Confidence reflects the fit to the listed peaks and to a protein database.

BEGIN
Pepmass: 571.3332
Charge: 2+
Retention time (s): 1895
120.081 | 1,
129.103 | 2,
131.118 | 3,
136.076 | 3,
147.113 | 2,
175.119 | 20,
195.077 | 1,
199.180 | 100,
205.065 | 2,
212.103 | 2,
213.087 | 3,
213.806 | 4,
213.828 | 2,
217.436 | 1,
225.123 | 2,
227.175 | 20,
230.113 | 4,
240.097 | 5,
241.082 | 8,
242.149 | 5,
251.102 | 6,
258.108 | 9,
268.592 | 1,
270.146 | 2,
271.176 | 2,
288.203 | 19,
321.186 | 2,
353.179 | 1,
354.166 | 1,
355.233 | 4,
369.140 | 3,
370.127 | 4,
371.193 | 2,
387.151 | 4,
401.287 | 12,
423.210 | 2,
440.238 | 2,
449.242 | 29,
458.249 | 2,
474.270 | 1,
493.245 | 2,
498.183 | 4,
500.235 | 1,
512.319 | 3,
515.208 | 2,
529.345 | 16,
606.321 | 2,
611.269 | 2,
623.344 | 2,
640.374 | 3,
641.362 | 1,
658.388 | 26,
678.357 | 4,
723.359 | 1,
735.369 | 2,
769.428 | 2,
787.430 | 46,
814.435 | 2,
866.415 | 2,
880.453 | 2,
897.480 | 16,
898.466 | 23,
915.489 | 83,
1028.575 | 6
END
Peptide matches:
- LIQEEQILR, 0.99
Error: +1.4 ppm
Share of listed intensity explained: 85%
Cleavages seen: 8 of 8
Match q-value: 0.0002
Protein: Tetratricopeptide repeat protein 17 (TTC17, Q96AE7)
Residues: 384-392
Species: Homo sapiens
Annotated peaks: y1+ at 175.119, a2+ at 199.180, b2+ at 227.175, internal QE-CO at 230.113, internal QE-H2O at 240.097, internal IQ at 242.149, internal QE at 258.108, y2-NH3+ at 271.176, y2+ at 288.203, y5-NH3++ at 321.186, internal IQE-H2O at 353.179, b3+ at 355.233, internal QEE-H2O at 369.140, internal IQE at 371.193, internal QEE at 387.151, y3+ at 401.287, y7-H2O++ at 449.242, y7++ at 458.249, internal IQEE at 500.235, y4-NH3+ at 512.319, internal QEEQ at 515.208, y4+ at 529.345, y5-H2O+ at 640.374, y5-NH3+ at 641.362, y5+ at 658.388, y6+ at 787.430, y7-H2O+ at 897.480, y7-NH3+ at 898.466, y7+ at 915.489, y8+ at 1028.575

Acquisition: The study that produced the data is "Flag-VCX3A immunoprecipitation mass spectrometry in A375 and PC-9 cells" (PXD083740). Source species: Homo sapiens. Sample conditions: material: nuclear extract; genotype: doxycycline-inducible 3xFlag-VCX3A; extract: anti-Flag immunoprecipitate. Digestion protease: trypsin. Data were collected with HCD fragmentation on Q Exactive HF.